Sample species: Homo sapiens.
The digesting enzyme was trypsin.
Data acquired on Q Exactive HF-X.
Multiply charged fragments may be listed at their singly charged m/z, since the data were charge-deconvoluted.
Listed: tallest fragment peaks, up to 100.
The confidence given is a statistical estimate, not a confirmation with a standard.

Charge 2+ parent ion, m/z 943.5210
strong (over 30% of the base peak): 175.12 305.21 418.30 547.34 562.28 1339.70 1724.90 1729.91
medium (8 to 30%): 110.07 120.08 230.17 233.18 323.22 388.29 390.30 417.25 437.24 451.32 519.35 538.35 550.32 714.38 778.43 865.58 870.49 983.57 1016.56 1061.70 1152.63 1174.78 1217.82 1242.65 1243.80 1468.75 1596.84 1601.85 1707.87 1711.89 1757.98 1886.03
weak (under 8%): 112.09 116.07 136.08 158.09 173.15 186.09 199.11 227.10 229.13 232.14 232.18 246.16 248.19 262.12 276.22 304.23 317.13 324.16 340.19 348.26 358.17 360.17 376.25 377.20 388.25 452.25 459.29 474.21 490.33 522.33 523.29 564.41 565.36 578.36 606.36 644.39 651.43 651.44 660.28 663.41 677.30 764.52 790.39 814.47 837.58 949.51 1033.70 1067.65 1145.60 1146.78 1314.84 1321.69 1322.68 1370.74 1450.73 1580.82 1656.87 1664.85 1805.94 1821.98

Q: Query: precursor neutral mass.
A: In daltons, 1885.027, from (m/z − 1.00728) × 2.

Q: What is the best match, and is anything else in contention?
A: [TMTpro]-LEPPELILDANMAR
Estimated probability: 0.99
Runners-up: none in contention

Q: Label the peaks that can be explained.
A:
imm R-NH3	112.09
y1-NH3	158.09
y1	175.12
internal AN	186.09
internal EP-CO	199.11
internal EP	227.10
y2-NH3	229.13
y2	246.16
intact tag	305.21
internal ANM	317.13
internal EPP	324.16
internal PEL	340.19
y3-NH3	360.17
y3	377.20
a1	390.30
b1	418.30
internal PPEL	437.24
y4-NH3	474.21
a2	519.35
b2	547.34
internal PPELI	550.32
y5	562.28
b3	644.39
y6-NH3	660.28
internal PPELIL	663.41
y6	677.30
y7	790.39
b5	870.49
b6	983.57
y9	1016.56
y10	1145.60
y11	1242.65
y12-H2O	1321.69
y12-NH3	1322.68
y12	1339.70
y13-H2O	1450.73
y13	1468.75
precursor	1886.03

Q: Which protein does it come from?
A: Titin (TTN, Q8WZ42), residues 18140 to 18153.

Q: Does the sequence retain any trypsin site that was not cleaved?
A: None.

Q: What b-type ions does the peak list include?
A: b1, b2, b3, b5 and b6.

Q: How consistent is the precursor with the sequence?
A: Taking 943.5225 as the calculated m/z, the error equals -1.6 ppm.